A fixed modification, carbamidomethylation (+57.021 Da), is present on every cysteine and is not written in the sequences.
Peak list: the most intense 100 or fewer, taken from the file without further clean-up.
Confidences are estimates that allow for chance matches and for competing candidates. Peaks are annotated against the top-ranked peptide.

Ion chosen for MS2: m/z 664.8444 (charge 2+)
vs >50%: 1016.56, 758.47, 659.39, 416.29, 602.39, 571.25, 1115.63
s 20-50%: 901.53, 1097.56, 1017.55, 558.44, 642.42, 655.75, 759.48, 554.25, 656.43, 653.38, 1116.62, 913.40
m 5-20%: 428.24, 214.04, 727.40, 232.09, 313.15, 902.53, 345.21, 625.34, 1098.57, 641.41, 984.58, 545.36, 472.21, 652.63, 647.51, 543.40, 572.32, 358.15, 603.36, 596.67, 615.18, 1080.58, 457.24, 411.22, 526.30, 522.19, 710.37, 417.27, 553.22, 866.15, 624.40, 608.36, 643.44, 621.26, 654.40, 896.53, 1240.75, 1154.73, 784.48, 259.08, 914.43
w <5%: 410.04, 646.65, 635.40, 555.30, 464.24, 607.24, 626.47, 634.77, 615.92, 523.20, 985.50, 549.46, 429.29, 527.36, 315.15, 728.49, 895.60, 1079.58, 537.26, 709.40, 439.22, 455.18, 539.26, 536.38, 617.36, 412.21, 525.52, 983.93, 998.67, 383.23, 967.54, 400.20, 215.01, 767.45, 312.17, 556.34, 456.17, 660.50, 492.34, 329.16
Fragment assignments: {"232.09": "y2", "313.15": "b3", "345.21": "y3", "400.20": "a4", "411.22": "b4-NH3", "416.29": "y4", "417.27": "y4 iso1", "428.24": "b4", "429.29": "b4 iso1", "543.40": "a5", "545.36": "y5", "553.22": "b5-H2O", "554.25": "b5-NH3", "555.30": "b5-NH3 iso1", "558.44": "y11 2+", "571.25": "b5", "572.32": "b5 iso1", "602.39": "y6", "603.36": "y6 iso1", "641.41": "y7-H2O", "653.38": "b6-NH3", "654.40": "b6-NH3 iso1", "655.75": "prec-H2O 2+", "659.39": "y7", "660.50": "y7 iso1", "709.40": "b7-H2O", "710.37": "b7-NH3", "727.40": "b7", "728.49": "b7 iso1", "758.47": "y8", "759.48": "y8 iso1", "767.45": "b8-NH3", "784.48": "b8", "901.53": "y9", "902.53": "y9 iso1", "913.40": "b9", "914.43": "b9 iso1", "967.54": "b10-NH3", "984.58": "b10", "985.50": "b10 iso1", "1016.56": "y10", "1017.55": "y10 iso1", "1079.58": "b11-H2O", "1080.58": "b11-NH3", "1097.56": "b11", "1115.63": "y11", "1116.62": "y11 iso1", "1154.73": "b12"}
Proposed peptide: VNVDE[Methyl]VGGEALGR [good, 90%]
PTMs: methylation on E5
Precursor error: +0.8 ppm
Cleavages seen: 11 of 12
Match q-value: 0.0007
From protein: Hemoglobin subunit beta (HBB, P68871)
Position in protein: 19-31
Taxon: Homo sapiens

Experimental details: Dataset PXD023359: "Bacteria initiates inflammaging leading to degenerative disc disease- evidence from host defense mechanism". The sample is from Homo sapiens. Sample details: clinical group: herniated disc. Protein cleavage by trypsin. Acquisition details: instrument LTQ Orbitrap Velos, fragmentation CID. Expect fragment mass errors of up to 0.5 m/z.